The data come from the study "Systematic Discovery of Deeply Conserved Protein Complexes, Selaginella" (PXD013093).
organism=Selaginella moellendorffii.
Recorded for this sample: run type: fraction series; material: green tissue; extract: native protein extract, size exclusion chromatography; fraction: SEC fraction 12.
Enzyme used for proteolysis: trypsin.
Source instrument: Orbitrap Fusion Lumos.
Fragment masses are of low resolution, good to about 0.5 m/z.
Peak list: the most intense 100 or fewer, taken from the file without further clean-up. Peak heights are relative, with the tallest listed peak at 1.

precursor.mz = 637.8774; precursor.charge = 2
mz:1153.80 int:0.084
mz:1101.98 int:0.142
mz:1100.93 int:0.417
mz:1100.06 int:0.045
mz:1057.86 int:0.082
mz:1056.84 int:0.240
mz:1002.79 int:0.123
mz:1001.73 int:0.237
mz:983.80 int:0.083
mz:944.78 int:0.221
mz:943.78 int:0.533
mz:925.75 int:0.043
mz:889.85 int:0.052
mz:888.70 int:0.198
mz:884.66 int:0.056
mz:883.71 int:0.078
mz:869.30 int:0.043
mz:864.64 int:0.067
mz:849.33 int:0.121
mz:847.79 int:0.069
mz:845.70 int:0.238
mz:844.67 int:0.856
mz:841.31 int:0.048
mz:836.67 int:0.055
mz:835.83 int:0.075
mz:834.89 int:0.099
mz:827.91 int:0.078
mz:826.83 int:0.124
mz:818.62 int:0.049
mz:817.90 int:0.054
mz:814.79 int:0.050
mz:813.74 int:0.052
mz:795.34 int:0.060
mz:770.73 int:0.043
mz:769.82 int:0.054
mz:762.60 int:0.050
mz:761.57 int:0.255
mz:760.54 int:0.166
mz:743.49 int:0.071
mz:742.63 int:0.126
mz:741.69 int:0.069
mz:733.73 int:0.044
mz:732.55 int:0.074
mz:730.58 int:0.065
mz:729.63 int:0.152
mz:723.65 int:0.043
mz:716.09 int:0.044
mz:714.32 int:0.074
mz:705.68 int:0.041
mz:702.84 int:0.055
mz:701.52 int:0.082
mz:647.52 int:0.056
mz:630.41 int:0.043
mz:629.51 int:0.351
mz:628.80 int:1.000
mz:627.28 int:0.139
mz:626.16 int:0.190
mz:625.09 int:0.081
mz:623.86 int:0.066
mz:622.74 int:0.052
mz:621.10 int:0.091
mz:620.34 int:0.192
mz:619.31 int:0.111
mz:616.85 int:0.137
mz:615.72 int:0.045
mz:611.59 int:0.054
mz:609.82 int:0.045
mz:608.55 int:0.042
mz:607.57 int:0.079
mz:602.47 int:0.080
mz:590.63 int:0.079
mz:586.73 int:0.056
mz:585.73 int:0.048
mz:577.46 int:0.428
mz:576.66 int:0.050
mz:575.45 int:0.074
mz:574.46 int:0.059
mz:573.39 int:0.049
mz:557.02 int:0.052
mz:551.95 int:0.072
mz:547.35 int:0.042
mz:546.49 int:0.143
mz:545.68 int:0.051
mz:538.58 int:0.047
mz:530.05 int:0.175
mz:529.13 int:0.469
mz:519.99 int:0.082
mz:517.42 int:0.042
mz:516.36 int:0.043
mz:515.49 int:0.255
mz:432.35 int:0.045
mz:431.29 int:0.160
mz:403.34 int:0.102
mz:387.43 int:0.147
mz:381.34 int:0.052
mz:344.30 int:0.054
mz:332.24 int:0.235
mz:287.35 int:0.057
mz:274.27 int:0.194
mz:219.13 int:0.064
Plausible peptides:
1. AFLVDTLQLVR	confident, 99%
PTMs: none; Molecular formula: C59H99N15O16; Monoisotopic mass: 1273.7394 Da; Error: +0.6 ppm; Bonds covered: 9 of 10; Neutral mass: 1273.740 Da; Order not shown by the fragments: A1-F2
Fragment matches: y2+ 274.27; b3+ 332.24; y3+ 387.43; a4+ 403.34; b4+ 431.29; b4+ iso1 432.35; y4+ 515.49; y4+ iso1 516.36; y9++ 529.13; b5+ 546.49; b5+ iso1 547.35; y5-NH3+ 611.59; precursor-H2O++ 628.80; b6+ 647.52; y6+ 729.63; y6+ iso1 730.58; a7+ 732.55; b7-H2O+ 742.63; b7-H2O+ iso1 743.49; b7+ 760.54; y7+ 844.67; y7+ iso1 845.70; b8+ 888.70; b8+ iso1 889.85; y8-H2O+ 925.75; y8+ 943.78; y8+ iso1 944.78; b9-H2O+ 983.80; b9+ 1001.73; b9+ iso1 1002.79; y9+ 1056.84; y9+ iso1 1057.86; b10+ 1100.93; b10+ iso1 1101.98